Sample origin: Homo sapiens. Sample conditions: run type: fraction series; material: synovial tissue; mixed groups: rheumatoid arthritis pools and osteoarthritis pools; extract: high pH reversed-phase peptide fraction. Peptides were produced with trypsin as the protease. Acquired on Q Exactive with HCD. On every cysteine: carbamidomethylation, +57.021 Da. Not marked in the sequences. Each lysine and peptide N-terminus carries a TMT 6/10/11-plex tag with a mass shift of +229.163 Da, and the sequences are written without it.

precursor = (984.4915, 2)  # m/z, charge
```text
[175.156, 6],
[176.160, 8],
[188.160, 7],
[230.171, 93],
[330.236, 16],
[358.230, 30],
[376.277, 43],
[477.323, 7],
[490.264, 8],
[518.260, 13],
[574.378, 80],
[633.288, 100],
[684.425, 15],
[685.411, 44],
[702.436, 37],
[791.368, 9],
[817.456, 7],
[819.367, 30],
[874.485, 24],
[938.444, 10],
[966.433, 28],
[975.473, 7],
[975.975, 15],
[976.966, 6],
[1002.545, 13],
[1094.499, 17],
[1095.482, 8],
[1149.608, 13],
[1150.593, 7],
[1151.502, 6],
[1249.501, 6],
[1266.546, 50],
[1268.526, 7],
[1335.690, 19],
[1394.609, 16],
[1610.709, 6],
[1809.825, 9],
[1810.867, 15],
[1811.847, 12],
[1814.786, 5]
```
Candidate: QCDWFQGDQPTK, 0.99
Formula: C81[13C]8H132N20[15N]2O26S; Mass error: +3.6 ppm; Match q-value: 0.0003; Source protein: Collagen alpha-3(VI) chain (COL6A3, P12111); Organism: Homo sapiens; Observed mass: 1966.968 Da
Fragment ions: {"intact tag": 230.17, "a1": 330.24, "b1": 358.23, "y1": 376.28, "y2": 477.32, "a2": 490.26, "b2": 518.26, "y3": 574.38, "b3": 633.29, "y4-H2O": 684.43, "y4-NH3": 685.41, "y4": 702.44, "a4": 791.37, "y5": 817.46, "b4": 819.37, "y6": 874.49, "a5": 938.44, "b5": 966.43, "p-NH3^2": 975.98, "y7": 1002.55, "b6": 1094.50, "y8": 1149.61, "b8": 1266.55, "y9": 1335.69, "b9": 1394.61}